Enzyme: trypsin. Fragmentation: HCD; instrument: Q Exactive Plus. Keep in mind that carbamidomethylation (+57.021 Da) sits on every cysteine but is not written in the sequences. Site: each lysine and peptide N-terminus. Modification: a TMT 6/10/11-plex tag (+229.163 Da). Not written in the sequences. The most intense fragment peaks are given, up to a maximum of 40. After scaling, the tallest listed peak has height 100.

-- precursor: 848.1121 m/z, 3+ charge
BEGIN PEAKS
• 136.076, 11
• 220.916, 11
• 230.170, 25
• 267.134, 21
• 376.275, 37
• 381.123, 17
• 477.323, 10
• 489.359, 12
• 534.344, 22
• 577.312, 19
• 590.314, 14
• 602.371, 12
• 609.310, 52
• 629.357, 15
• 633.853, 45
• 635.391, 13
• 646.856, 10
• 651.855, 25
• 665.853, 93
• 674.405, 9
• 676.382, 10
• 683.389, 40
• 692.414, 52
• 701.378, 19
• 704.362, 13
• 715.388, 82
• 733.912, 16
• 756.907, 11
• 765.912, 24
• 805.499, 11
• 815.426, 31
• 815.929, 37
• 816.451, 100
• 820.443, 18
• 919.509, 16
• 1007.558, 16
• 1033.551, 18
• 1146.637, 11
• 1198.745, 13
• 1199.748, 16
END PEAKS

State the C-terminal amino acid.
Residue: lysine (K).

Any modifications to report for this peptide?
Yes. What should be reported: oxidation on M11.

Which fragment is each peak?
376.275	y1
477.323	y2
534.344	y3
635.391	y4
692.414	y5
805.499	y6
1007.558	y8
676.382	b4
820.443	b6
919.509	b7
1033.551	b8
1146.637	b9
674.405	y5-H2O
230.170	cleaved tag

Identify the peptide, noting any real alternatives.
LFADGSVNLNM(+15.99)GASDIGTGTK
Reliability: firm

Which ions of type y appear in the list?
y1, y2, y3, y4, y5, y6 and y8.

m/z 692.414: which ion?
Peak m/z 692.414 -> y5: the last 5 residues (GTGTK), charge 1+.